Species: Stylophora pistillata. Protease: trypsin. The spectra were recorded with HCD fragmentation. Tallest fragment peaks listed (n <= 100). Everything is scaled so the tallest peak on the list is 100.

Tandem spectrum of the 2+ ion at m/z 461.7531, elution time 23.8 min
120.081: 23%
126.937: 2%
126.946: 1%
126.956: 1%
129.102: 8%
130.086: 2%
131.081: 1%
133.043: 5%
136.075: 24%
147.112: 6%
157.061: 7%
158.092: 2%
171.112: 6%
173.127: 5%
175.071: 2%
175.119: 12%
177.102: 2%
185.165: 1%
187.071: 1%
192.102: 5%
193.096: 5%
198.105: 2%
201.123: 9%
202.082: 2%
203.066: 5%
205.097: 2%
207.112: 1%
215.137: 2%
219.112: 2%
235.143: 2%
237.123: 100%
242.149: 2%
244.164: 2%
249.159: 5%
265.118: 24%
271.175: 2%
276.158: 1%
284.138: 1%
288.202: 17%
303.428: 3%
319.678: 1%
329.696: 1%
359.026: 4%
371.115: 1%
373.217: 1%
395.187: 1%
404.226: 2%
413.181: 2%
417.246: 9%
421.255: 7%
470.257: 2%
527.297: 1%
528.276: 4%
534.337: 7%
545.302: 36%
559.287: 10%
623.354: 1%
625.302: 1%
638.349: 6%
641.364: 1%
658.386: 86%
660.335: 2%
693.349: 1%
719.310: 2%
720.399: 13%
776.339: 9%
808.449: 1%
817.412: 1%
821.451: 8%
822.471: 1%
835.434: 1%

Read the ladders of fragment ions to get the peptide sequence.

In neutral form, the 2+ precursor at m/z 461.7531 has a mass of 921.492 Da.

Starting from water plus a proton (19.018), the y series reads from the C-terminus:
y1 175.119: +156.101 = R
y2 288.202: +113.083 = L/I
y3 417.246: +129.044 = E
y4 545.302: +128.056 = Q
y5 658.386: +113.084 = L/I
y6 821.451: +163.065 = Y
Beyond the last y ion, up to the whole peptide (MH+): 101.05 = T

The spectrum is assigned to TYLQELR, calculated mass 921.492 Da. Caveat: nothing in these steps tells L from I.

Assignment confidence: 99%
Assignments: 175.119 y1 | 288.202 y2 | 417.246 y3 | 545.302 y4 | 658.386 y5 | 329.696 y5++ | 821.451 y6 | 265.118 b2 | 158.092 y1-NH3 | 271.175 y2-NH3 | 527.297 y4-H2O | 528.276 y4-NH3 | 641.364 y5-NH3 | 237.123 a2 | 242.149 int LQ | 136.075 immonium Y